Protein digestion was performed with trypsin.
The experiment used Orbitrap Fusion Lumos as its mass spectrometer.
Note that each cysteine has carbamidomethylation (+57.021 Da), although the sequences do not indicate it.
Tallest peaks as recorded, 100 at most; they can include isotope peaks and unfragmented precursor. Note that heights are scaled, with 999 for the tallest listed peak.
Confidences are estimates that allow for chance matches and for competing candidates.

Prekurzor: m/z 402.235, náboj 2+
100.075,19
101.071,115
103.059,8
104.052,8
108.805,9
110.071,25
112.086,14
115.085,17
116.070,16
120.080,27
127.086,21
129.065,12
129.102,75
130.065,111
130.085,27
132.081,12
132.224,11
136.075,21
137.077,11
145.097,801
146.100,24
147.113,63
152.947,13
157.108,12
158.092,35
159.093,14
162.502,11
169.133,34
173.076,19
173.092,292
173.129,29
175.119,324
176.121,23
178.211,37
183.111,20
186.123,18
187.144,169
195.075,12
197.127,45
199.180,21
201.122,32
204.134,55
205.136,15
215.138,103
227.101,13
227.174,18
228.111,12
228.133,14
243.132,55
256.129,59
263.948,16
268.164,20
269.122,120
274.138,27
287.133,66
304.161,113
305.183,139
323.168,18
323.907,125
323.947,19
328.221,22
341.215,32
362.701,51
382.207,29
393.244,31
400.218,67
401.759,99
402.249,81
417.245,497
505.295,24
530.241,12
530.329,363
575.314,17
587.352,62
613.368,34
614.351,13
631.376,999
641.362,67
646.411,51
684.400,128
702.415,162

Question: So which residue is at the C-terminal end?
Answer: That is arginine (R).

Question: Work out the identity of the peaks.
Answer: y(1) +R 175.119 | y(2) +E 304.161 | y(3) +L 417.245 | y(4) +L 530.329 | y(5) +T 631.376 | y(6) +A 702.415 | b(2) +TA 173.092 | b(3) +T 274.138 | y(1)-H2O 157.108 | y(1)-NH3 158.092 | y(2)-NH3 287.133 | y(3)-NH3 400.218 | y(5)-H2O 613.368 | y(5)-NH3 614.351 | y(6)-H2O 684.400 | b(3)-H2O 256.129 | a(2) 145.097 | int. TL-CO 187.144 | int. TL-H2O 197.127 | int. LL-CO 199.180 | int. TL 215.138 | int. LL 227.174 | int. LE 243.132 | int. TLL 328.221 | imm(R-NH3) 112.086 | a(2) isotope 146.100 | y(1) isotope 176.121

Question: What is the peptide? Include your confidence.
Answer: TATLLER, 99%